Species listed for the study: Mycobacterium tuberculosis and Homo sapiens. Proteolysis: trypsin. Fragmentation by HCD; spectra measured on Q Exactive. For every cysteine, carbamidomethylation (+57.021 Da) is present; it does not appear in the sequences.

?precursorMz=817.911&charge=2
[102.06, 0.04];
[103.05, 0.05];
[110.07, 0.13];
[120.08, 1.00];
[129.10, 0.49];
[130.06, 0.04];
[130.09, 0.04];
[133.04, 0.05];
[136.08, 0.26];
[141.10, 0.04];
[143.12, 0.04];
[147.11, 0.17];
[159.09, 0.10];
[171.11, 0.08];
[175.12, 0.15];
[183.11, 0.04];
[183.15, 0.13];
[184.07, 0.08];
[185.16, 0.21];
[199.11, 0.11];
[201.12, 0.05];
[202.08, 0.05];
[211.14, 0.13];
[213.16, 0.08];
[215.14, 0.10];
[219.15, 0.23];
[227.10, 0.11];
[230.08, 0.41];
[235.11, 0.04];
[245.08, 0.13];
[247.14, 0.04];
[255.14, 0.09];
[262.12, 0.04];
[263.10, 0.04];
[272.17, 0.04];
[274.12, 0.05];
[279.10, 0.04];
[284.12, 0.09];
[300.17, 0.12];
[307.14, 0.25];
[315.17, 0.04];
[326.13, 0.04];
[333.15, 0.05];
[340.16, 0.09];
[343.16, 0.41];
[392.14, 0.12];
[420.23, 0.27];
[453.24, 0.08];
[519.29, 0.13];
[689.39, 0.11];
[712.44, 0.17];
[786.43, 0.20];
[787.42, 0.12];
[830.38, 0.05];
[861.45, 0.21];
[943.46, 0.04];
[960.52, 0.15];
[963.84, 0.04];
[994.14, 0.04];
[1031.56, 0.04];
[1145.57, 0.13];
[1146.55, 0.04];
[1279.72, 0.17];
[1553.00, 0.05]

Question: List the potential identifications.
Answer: NDLFNAVGDGIVLCK (confidence 0.99)

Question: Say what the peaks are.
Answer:
147.11,y1
307.14,y2
420.23,y3
519.29,y4
689.39,y6
861.45,y8
960.52,y9
230.08,b2
343.16,b3
129.10,y1-18
130.09,y1-17
326.13,b3-17
202.08,a2
315.17,a3
143.12,AV-28 internal
171.11,AV internal
185.16,IV-28 internal
213.16,IV internal
262.12,FN internal
274.12,LC internal
333.15,FNA internal
120.08,imm. F
133.04,imm. C(cam)